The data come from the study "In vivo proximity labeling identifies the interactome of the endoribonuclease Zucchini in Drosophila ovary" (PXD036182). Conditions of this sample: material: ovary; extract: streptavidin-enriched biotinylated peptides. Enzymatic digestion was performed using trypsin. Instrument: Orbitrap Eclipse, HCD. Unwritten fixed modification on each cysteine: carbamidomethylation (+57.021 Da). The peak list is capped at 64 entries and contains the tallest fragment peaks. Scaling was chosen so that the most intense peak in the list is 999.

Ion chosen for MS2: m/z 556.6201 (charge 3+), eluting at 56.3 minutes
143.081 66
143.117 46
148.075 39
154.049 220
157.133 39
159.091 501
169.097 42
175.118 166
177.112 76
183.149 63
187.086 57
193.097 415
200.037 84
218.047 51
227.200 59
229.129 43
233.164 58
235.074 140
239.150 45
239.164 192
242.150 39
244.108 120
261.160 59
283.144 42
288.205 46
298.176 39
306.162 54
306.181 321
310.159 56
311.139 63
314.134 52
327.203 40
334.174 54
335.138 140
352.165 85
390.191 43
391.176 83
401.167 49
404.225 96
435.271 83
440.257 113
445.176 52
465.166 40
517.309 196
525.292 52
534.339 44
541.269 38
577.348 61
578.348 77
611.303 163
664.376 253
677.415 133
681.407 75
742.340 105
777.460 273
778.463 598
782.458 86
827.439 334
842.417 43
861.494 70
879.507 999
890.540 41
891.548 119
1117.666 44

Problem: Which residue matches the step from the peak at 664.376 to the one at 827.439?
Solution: Measured gap 163.063 versus residue mass 163.063: a match to tyrosine (Y).

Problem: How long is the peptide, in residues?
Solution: Number of residues: 14.

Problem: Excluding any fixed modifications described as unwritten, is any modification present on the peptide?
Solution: No.

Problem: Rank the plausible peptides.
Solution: {"PISPTDMVYFIQTR": "99%"}

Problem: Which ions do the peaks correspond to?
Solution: y6 827.439 | y5 664.376 | y4 517.309 | y1 175.118 | b6 611.303 | b7 742.340 | y3 404.225 | a2 183.149 | b3 298.176

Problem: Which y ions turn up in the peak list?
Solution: y1, y3, y4, y5 and y6.